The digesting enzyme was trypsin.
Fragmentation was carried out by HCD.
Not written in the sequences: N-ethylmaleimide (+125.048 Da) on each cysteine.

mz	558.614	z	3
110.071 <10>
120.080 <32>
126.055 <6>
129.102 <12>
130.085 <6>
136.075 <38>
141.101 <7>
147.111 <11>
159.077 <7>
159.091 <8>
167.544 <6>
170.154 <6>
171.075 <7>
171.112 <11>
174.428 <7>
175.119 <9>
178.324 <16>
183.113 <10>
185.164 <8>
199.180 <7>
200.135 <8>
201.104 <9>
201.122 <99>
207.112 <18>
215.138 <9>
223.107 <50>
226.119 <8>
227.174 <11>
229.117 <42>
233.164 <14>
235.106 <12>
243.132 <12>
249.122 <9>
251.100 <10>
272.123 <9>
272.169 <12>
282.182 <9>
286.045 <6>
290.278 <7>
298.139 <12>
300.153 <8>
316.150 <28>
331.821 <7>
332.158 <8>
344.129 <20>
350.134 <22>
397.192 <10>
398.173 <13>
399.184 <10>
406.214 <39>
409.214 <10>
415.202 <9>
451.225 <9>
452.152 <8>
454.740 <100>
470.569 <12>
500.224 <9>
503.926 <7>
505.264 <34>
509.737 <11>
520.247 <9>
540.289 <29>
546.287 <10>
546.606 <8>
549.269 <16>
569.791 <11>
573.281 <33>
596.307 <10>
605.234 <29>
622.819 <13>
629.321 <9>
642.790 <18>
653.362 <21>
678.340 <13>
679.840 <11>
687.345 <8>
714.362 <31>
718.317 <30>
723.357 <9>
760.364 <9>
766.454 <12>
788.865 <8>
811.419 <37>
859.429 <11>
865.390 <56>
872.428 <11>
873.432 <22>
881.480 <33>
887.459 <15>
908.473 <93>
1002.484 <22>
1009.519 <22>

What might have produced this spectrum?
DLSTTFTPPPAHFSR (high, 99%)

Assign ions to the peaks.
{"Imm-H": 110.071, "Imm-F": 120.080, "y1": 175.119, "a2": 201.122, "internal FS-CO": 207.112, "b2": 229.117, "internal FS": 235.106, "internal TF": 249.122, "b3-H2O": 298.139, "y5-H2O++": 300.153, "b3": 316.150, "b4-H2O": 399.184, "y7++": 406.214, "y3": 409.214, "y8++": 454.740, "y9++": 505.264, "y10-H2O++": 569.791, "y11++": 629.321, "y12++": 679.840, "y6": 714.362, "y13++": 723.357, "y7": 811.419, "y8": 908.473, "y9": 1009.519}

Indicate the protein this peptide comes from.
Uncharacterized protein (Rt10032_c10g4069, A0A511KI46, Rhodotorula toruloides), residues 132 to 146 (not unique: other genes encoding it, 2).